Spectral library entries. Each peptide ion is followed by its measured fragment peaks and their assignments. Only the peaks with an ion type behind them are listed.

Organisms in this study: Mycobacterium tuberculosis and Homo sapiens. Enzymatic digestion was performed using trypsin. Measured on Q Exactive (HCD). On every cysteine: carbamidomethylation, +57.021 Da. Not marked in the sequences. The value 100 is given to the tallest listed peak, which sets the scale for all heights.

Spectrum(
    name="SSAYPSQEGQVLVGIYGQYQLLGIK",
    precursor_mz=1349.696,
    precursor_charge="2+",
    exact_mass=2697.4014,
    peaks=[(101.0709, 20, "immonium Q"), (129.1018, 31, "y1-H2O"), (130.0859, 12, "y1-NH3"), (136.0753, 44, "immonium Y"), (147.1125, 29, "y1"), (157.0602, 11, "b2-H2O"), (228.0975, 38, "b3-H2O"), (246.1070, 24, "b3"), (295.1386, 19, "PSQ-H2O internal"), (313.1479, 22, "PSQ internal"), (317.2162, 29, "y3"), (430.3018, 27, "y4"), (442.1922, 42, "PSQE internal"), (499.2128, 15, "PSQEG internal"), (543.3828, 16, "y5"), (627.2698, 33, "PSQEGQ internal"), (671.4407, 14, "y6"), (834.5069, 12, "y7"), (1019.5875, 39, "y9"), (1134.4940, 12, "b11"), (1145.6268, 19, "y21++"), (1182.6487, 42, "y10"), (1352.7538, 100, "y12"), (1451.8317, 32, "y13"), (1564.9028, 32, "y14")]
)
Confidence: almost certain

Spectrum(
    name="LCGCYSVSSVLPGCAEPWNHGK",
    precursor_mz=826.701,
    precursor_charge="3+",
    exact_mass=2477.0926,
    peaks=[(110.0712, 14, "immonium H"), (129.1018, 16, "y1-H2O"), (130.0859, 9, "y1-NH3"), (133.0425, 20, "immonium C(cam)"), (136.0752, 31, "immonium Y"), (147.1112, 16, "y1"), (155.0809, 13, "PG internal"), (187.1071, 9, "y2-NH3"), (204.1335, 14, "y2"), (218.0584, 16, "CG internal"), (246.1258, 15, "a2"), (274.1180, 34, "b2"), (303.1431, 8, "a3"), (315.1103, 24, "PGC internal"), (331.1393, 14, "b3"), (341.1903, 18, "y3"), (369.6865, 9, "y6++"), (378.0888, 15, "CGC internal"), (386.1464, 14, "PGCA internal"), (455.2347, 11, "y4"), (515.1907, 27, "PGCAE internal"), (618.2588, 8, "y11-NH3++"), (626.7773, 71, "y11++"), (683.3212, 13, "y12++"), (721.3423, 13, "y6-NH3"), (723.2535, 11, "b6-H2O"), (738.3648, 83, "y6"), (741.2648, 9, "b6"), (867.4085, 12, "y7"), (938.4459, 15, "y8"), (996.3830, 12, "b9-H2O"), (1098.4708, 8, "y9"), (1155.4935, 17, "y10"), (1235.5310, 14, "y11-NH3"), (1252.5490, 100, "y11"), (1365.6324, 11, "y12")]
)
Confidence: almost certain

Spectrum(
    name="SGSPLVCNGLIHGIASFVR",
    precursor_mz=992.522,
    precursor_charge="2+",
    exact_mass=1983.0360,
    peaks=[(110.0714, 100, "immonium H"), (120.0809, 50, "immonium F"), (175.1189, 51, "y1"), (242.1497, 37, "GIA internal"), (298.1748, 16, "SPL internal"), (442.2288, 29, "b5"), (579.3259, 28, "y5"), (749.4321, 40, "y7"), (797.3589, 20, "b8-H2O"), (876.9875, 23, "y16++"), (877.4816, 29, "y16++ isotope"), (886.4891, 72, "y8"), (999.5771, 28, "y9"), (1169.6797, 19, "y11"), (1283.7168, 20, "y12"), (1443.7573, 48, "y13")]
)
Confidence: almost certain